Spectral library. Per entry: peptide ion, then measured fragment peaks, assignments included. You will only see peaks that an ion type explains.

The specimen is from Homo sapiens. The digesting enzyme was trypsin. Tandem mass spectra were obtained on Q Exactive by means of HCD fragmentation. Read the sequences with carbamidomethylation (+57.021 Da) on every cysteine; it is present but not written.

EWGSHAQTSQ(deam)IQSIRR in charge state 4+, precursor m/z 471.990
159.092 Th, 21 (immonium W)
175.119 Th, 27 (y1)
209.103 Th, 10 (int(HA))
264.109 Th, 15 (int(GSH-H2O))
282.119 Th, 27 (int(GSH))
288.133 Th, 13 (a2)
298.118 Th, 26 (b2-H2O)
330.201 Th, 7 (y5²⁺)
353.156 Th, 13 (int(GSHA))
386.743 Th, 30 (y6²⁺)
451.265 Th, 24 (y7²⁺)
475.923 Th, 61 (y12³⁺)
494.780 Th, 39 (y8²⁺)
504.933 Th, 17 (y13³⁺)
523.941 Th, 80 (y14³⁺)
545.303 Th, 52 (y9²⁺)
579.230 Th, 7 (b5-H2O)
600.329 Th, 11 (y10-H2O²⁺)
600.823 Th, 17 (y10-NH3²⁺)
609.333 Th, 40 (y10²⁺)
635.847 Th, 14 (y11-H2O²⁺)
642.368 Th, 11 (y5-NH3)
644.851 Th, 100 (y11²⁺)
650.263 Th, 8 (b6-H2O)
713.379 Th, 8 (y12²⁺)
778.330 Th, 5 (b7-H2O)
Confidence: 98%